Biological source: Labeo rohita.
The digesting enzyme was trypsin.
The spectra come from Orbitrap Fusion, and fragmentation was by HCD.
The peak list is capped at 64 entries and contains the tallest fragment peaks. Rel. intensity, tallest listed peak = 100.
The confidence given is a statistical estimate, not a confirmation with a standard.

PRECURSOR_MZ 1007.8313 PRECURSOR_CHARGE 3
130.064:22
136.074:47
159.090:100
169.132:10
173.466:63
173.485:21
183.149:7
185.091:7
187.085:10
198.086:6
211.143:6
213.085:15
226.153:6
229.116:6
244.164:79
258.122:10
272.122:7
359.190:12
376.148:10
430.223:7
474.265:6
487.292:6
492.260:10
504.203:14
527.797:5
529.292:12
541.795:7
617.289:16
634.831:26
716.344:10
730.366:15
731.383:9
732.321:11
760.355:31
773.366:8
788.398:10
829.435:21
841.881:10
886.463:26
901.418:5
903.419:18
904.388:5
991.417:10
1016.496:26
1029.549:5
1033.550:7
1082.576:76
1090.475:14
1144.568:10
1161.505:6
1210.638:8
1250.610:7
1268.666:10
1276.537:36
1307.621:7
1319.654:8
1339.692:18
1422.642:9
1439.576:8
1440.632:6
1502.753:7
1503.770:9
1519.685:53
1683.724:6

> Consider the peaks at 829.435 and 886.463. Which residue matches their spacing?
The separation is 57.028, consistent with glycine (G) at residue mass 57.021.

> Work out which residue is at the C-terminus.
K, that is, lysine.

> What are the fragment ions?
244.164 -> y2 +PK | 359.190 -> y3 +D | 430.223 -> y4 +A | 529.292 -> y5 +V | 788.398 -> y7 +C(+57.02)V | 903.419 -> y8 +D | 1016.496 -> y9 +L | 1144.568 -> y10 +Q | 1307.621 -> y11 +Y | 1422.642 -> y12 +D | 1519.685 -> y13 +P | 760.355 -> y13++ | 841.881 -> y14++ +Y | 211.143 -> b2 +LP | 487.292 -> b4 +IY | 730.366 -> b7 +GGE | 829.435 -> b8 +V | 886.463 -> b9 +G | 1082.576 -> b11 +PV | 1268.666 -> b12 +W | 1339.692 -> b13 +A | 1502.753 -> b14 +Y | 226.153 -> y2-H2O | 183.149 -> a2 | 185.091 -> int(PD-CO) | 213.085 -> int(PD) | 229.116 -> int(EV) | 258.122 -> int(WA) | 376.148 -> int(YPD) | 504.203 -> int(PDYQ) | 617.289 -> int(PDYQL) | 136.074 -> imm(Y) | 159.090 -> imm(W)

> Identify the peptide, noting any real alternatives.
1) LPIYGGEVGPVWAYPDYQLDC(+57.02)VVADPK | 0.99